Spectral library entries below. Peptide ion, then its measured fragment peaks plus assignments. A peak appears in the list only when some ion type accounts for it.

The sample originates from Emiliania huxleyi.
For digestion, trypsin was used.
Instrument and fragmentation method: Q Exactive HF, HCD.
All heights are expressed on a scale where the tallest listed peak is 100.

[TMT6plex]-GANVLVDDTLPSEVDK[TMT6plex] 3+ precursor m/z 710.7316
Peak: 102.056, Intensity: 5 immonium E
Peak: 230.171, Intensity: 100 tag ion
Peak: 287.192, Intensity: 6 b1
Peak: 296.124, Intensity: 8 internal PSE-H2O
Peak: 314.135, Intensity: 6 internal PSE
Peak: 376.276, Intensity: 83 y1
Peak: 452.253, Intensity: 6 y6++
Peak: 472.272, Intensity: 24 b3
Peak: 473.293, Intensity: 9 y2-H2O
Peak: 491.303, Intensity: 21 y2
Peak: 543.346, Intensity: 10 a4
Peak: 571.341, Intensity: 58 b4
Peak: 590.371, Intensity: 15 y3
Peak: 684.425, Intensity: 39 b5
Peak: 719.414, Intensity: 6 y4
Peak: 783.493, Intensity: 10 b6
Peak: 806.446, Intensity: 7 y5
Peak: 898.522, Intensity: 5 b7
Peak: 903.499, Intensity: 14 y6
Peak: 1096.585, Intensity: 4 b9-H2O
Estimated confidence: 99%

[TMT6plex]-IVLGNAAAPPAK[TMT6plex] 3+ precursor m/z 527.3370
Peak: 141.102, Intensity: 12 internal AP-CO
Peak: 169.097, Intensity: 7 internal AP
Peak: 172.072, Intensity: 12 internal GN
Peak: 195.113, Intensity: 4 internal PP
Peak: 230.171, Intensity: 100 tag ion
Peak: 272.687, Intensity: 54 y3++
Peak: 285.155, Intensity: 3 internal LGN
Peak: 315.260, Intensity: 10 a1
Peak: 321.213, Intensity: 39 y4++
Peak: 343.255, Intensity: 24 b1
Peak: 376.276, Intensity: 71 y1
Peak: 442.323, Intensity: 26 b2
Peak: 447.313, Intensity: 34 y2
Peak: 544.366, Intensity: 52 y3
Peak: 555.407, Intensity: 21 b3
Peak: 612.429, Intensity: 17 b4
Peak: 641.419, Intensity: 19 y4
Peak: 726.472, Intensity: 32 b5
Peak: 797.509, Intensity: 7 b6
Peak: 868.544, Intensity: 4 b7
Estimated confidence: 99%

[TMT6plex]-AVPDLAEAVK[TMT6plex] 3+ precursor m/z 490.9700
Peak: 102.055, Intensity: 10 immonium E
Peak: 157.134, Intensity: 1 internal LA-CO
Peak: 173.092, Intensity: 10 internal AE-CO
Peak: 183.077, Intensity: 3 internal AE-H2O
Peak: 185.129, Intensity: 1 internal LA
Peak: 201.087, Intensity: 20 internal AE
Peak: 213.087, Intensity: 6 internal PD
Peak: 230.171, Intensity: 44 tag ion
Peak: 238.176, Intensity: 3 y2++
Peak: 272.125, Intensity: 2 internal AEA
Peak: 273.213, Intensity: 7 a1
Peak: 301.208, Intensity: 30 b1
Peak: 326.171, Intensity: 2 internal PDL
Peak: 359.250, Intensity: 4 y1-NH3
Peak: 372.281, Intensity: 10 a2
Peak: 376.276, Intensity: 90 y1
Peak: 400.276, Intensity: 54 b2
Peak: 475.345, Intensity: 39 y2
Peak: 546.382, Intensity: 22 y3
Peak: 612.356, Intensity: 100 b4
Peak: 657.414, Intensity: 2 y4-H2O
Peak: 675.425, Intensity: 6 y4
Peak: 697.446, Intensity: 2 a5
Peak: 725.440, Intensity: 22 b5
Peak: 796.478, Intensity: 5 b6
Estimated confidence: 99%

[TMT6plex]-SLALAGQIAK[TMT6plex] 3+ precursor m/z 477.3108
Peak: 101.071, Intensity: 7 immonium Q
Peak: 157.134, Intensity: 5 internal LA-CO
Peak: 185.129, Intensity: 3 internal LA
Peak: 186.088, Intensity: 17 internal GQ
Peak: 230.170, Intensity: 100 tag ion
Peak: 257.125, Intensity: 4 internal AGQ
Peak: 317.202, Intensity: 13 b1
Peak: 376.276, Intensity: 71 y1
Peak: 402.292, Intensity: 4 a2
Peak: 412.276, Intensity: 4 b2-H2O
Peak: 429.302, Intensity: 5 y2-H2O
Peak: 430.287, Intensity: 24 b2
Peak: 447.313, Intensity: 90 y2
Peak: 473.329, Intensity: 6 a3
Peak: 501.324, Intensity: 60 b3
Peak: 560.397, Intensity: 17 y3
Peak: 586.413, Intensity: 5 a4
Peak: 614.408, Intensity: 51 b4
Peak: 685.445, Intensity: 12 b5
Peak: 742.466, Intensity: 3 b6
Peak: 870.525, Intensity: 5 b7
Estimated confidence: 99%